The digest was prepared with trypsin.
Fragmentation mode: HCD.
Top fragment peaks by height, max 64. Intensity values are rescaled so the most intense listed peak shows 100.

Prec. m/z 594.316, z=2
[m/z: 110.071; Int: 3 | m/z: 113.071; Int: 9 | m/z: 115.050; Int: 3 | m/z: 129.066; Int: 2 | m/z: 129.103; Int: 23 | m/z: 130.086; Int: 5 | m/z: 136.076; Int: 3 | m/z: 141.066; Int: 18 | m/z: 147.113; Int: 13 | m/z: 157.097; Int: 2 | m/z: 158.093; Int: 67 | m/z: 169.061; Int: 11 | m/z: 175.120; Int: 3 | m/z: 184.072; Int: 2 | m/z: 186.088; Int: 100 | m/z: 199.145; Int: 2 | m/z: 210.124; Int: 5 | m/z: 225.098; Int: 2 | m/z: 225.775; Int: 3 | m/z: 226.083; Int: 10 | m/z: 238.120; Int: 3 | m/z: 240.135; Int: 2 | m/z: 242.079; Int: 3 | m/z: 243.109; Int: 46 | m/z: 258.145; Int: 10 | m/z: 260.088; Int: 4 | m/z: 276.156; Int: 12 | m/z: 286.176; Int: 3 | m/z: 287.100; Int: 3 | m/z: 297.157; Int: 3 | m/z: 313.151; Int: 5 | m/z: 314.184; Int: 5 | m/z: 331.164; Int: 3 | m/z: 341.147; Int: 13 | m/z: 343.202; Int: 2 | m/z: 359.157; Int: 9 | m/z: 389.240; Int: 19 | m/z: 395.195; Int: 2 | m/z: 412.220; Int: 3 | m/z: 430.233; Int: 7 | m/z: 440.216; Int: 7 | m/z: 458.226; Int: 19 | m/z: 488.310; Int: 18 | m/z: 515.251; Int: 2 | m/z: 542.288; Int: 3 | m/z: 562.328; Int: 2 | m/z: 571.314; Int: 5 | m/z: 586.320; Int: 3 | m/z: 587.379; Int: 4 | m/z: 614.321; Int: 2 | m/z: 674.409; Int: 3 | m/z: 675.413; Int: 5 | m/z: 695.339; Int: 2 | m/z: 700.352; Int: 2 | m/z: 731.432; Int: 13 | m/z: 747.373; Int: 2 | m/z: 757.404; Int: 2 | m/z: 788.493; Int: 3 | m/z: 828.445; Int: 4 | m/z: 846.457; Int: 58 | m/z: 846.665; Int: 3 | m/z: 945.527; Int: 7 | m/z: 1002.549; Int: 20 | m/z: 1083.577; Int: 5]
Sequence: NAGVN[Deamidated]GSVVIEK (99%)
Modified residues: deamidation on N5; Molecular formula: C50H86N14O19; Monoisotopic mass: 1186.6194 Da; Matched intensity: 73%; Cleavages seen: 10 of 11; Measured neutral mass: 1186.617 Da
Peak annotations: internal-AG (129.07), y1-H2O+ (129.10), y1-NH3+ (130.09), y1+ (147.11), internal-GV (157.10), a2+ (158.09), b2-NH3+ (169.06), b2+ (186.09), internal-VV (199.15), b3-H2O+ (225.10), b3-NH3+ (226.08), internal-N[Deamidated]GS-H2O (242.08), b3+ (243.11), y2-H2O+ (258.15), internal-N[Deamidated]GS (260.09), y2+ (276.16), internal-SVV (286.18), internal-VN[Deamidated]GS (359.16), y3+ (389.24), y4+ (488.31), y5+ (587.38), y6+ (674.41), y7+ (731.43), y8-H2O+ (828.45), y8+ (846.46), y9+ (945.53), y10+ (1002.55)